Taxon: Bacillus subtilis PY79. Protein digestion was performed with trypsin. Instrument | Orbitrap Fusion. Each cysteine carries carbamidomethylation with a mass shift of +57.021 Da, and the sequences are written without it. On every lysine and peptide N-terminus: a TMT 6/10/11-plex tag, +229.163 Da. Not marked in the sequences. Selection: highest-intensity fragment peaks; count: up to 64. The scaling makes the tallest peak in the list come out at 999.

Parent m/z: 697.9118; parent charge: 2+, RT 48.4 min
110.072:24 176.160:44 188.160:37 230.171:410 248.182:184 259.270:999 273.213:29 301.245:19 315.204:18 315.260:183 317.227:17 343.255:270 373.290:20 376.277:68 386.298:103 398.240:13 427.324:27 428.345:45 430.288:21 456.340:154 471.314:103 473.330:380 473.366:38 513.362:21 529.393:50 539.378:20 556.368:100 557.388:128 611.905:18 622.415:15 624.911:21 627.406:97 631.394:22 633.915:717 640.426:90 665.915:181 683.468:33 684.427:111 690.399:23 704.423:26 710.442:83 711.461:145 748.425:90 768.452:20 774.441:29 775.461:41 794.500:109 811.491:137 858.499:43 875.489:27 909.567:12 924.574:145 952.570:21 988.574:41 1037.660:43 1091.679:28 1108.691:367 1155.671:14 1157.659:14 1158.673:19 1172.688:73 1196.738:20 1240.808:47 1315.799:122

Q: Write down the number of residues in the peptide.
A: The peptide has 8 residues.

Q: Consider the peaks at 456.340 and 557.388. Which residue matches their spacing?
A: The spacing of 101.048 matches threonine (T), whose residue mass is 101.048.

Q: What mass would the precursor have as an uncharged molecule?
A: Using (m/z − 1.00728) × 2, the mass is 1393.809 Da.

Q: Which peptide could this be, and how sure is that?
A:
  LLTM(+15.99)AM(+15.99)PK (99%)

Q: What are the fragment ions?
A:
- 376.277: y1
- 473.330: y2
- 343.255: b1
- 456.340: b2
- 557.388: b3
- 704.423: b4
- 775.461: b5
- 556.368: y3-CH4SO
- 627.406: y4-CH4SO
- 774.441: y5-CH4SO
- 875.489: y6-CH4SO
- 988.574: y7-CH4SO
- 539.378: b3-H2O
- 640.426: b4-CH4SO
- 711.461: b5-CH4SO
- 858.499: b6-CH4SO
- 315.260: a1
- 428.345: a2
- 529.393: a3
- 665.915: parent-CH4SO²⁺
- 230.171: tag ion

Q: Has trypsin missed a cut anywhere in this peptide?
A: Zero.

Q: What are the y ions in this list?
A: y1 and y2.

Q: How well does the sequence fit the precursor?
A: From the calculated m/z, 697.9112, an error of +0.8 ppm follows.